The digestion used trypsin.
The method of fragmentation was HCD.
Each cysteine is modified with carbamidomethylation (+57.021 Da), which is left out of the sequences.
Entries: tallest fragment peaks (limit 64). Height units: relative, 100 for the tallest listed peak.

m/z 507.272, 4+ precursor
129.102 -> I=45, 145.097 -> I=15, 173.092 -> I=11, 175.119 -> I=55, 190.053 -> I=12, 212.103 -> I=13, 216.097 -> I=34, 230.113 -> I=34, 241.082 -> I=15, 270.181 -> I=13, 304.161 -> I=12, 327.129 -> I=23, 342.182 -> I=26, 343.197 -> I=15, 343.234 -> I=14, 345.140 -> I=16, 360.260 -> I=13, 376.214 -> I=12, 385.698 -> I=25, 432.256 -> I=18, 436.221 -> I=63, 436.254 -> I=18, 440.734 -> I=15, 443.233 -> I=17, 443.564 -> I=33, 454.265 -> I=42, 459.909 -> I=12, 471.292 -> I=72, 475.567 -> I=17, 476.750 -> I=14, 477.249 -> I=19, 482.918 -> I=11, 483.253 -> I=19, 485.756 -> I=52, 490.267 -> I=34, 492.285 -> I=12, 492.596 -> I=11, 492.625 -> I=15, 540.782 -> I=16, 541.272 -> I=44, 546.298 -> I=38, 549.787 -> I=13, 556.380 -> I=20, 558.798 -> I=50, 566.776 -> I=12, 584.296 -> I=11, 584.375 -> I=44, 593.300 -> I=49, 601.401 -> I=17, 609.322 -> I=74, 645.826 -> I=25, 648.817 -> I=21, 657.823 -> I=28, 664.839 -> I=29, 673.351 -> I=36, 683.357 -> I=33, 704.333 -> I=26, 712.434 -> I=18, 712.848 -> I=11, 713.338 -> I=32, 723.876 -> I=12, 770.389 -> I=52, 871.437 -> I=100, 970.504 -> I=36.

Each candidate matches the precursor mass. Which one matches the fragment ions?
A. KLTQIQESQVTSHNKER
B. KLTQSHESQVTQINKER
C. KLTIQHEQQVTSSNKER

A.

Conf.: almost certain, 99%
Annotation:
175.119,y1
212.103,internal-TQ-18
216.097,internal-SQ
230.113,internal-TQ
304.161,y2
327.129,internal-QES-18
342.182,y5^2
343.197,internal-LTQ
343.234,b3
345.140,internal-QES
385.698,y6^2
432.256,y3
436.221,y7^2
454.265,b4-17
471.292,b4
476.750,y8-18^2
485.756,y8^2
540.782,y9-18^2
541.272,y9-17^2
546.298,y4
549.787,y9^2
556.380,a5
584.296,y10-18^2
584.375,b5
593.300,y10^2
648.817,y11-18^2
657.823,y11^2
683.357,y5
712.434,b6
712.848,y12-18^2
713.338,y12-17^2
770.389,y6
871.437,y7
970.504,y8